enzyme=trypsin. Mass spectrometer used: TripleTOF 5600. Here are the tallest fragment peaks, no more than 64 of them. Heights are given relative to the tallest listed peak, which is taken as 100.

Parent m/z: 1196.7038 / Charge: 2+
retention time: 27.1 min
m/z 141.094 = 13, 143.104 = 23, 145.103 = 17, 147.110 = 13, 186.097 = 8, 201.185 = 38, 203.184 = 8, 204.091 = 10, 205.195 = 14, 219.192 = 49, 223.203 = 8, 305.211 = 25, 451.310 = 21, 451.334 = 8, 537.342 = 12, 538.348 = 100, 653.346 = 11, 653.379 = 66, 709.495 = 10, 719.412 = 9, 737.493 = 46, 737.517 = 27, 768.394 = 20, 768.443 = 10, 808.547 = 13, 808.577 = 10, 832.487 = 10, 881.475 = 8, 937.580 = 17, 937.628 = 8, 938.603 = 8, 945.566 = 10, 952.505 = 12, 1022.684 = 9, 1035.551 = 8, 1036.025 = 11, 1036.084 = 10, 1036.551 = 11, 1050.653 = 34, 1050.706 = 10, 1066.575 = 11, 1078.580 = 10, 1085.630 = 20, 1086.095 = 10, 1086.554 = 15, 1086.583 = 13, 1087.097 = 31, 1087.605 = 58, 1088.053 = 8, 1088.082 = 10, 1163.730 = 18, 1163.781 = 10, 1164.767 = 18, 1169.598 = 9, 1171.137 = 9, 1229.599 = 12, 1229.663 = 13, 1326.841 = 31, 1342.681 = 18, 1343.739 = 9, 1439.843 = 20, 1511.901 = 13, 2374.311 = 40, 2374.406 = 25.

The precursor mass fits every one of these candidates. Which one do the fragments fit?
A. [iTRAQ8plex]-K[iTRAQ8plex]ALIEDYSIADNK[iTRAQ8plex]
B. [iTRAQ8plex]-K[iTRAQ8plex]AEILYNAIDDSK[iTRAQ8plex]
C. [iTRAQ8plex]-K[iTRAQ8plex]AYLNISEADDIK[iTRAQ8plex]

Best fit: B
For the b and y ions, the match counts are 4 for A, 12 for B and 3 for C.

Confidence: 0.99
Peak labels:
305.211 tag ion
451.310 y1
538.348 y2
653.379 y3
719.412 y10-H2O++
737.517 b1
768.394 y4
808.547 b2
881.475 y5
937.580 b3
1066.575 y7
1163.781 b5
1326.841 b6
1511.901 b8